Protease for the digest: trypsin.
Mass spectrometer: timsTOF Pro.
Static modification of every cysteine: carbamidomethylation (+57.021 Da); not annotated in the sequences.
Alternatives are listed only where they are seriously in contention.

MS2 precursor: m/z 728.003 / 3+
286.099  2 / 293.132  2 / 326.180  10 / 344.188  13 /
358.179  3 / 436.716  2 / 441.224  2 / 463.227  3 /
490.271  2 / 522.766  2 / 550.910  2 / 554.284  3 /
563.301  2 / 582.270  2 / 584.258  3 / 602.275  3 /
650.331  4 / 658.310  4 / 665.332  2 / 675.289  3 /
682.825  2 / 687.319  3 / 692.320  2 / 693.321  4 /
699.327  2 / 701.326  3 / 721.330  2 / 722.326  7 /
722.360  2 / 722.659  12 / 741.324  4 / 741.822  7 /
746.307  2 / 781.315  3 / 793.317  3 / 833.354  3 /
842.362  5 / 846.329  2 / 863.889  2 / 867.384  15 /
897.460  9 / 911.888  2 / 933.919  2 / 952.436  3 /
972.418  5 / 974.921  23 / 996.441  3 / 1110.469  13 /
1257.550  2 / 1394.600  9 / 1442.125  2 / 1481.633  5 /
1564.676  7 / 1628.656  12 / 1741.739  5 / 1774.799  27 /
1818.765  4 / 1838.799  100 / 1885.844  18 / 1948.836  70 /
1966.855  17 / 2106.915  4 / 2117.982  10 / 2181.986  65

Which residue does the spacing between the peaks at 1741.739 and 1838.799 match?
A difference of 97.060 is observed; it matches proline (P), residue mass 97.053.

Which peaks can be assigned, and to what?
y5: 563.301
y6 +S: 650.331
y8 +GC: 867.384
y9 +E: 996.441
y11 +GG: 1110.469
y12 +F: 1257.550
y13 +H: 1394.600
y14 +S: 1481.633
y14++: 741.324
y15 +M(+15.99): 1628.656
y16 +I: 1741.739
y17 +P: 1838.799
y18 +Q: 1966.855
b3 +SKQ: 344.188
b8++: 463.227
b12++: 658.310
y17-CH4SO: 1774.799
y18-H2O: 1948.836
y18-H2O++: 974.921
b3-H2O: 326.180
b17-NH3: 1818.765
prec-NH3+++: 722.326
prec: 2181.986
int(PIM(+15.99)): 358.179
int(PIM(+15.99)SH): 582.270
prec-NH3+++ iso1: 722.659

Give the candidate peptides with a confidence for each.
SKQPIM(+15.99)SHFGGEGCSTDSIK, very strong, 99%

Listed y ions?
y5, y6, y8, y9, y11, y12, y13, y14, y15, y16, y17 and y18.

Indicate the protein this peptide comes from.
LOW QUALITY PROTEIN: complement factor I (cfi, A0ABM3EF61, Salmo salar), residues 173 to 192.

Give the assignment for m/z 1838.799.
That peak, m/z 1838.799, is y17: the last 17 residues (PIMSHFGGEGCSTDSIK), charge 1+.

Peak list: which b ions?
b3, b8 and b12.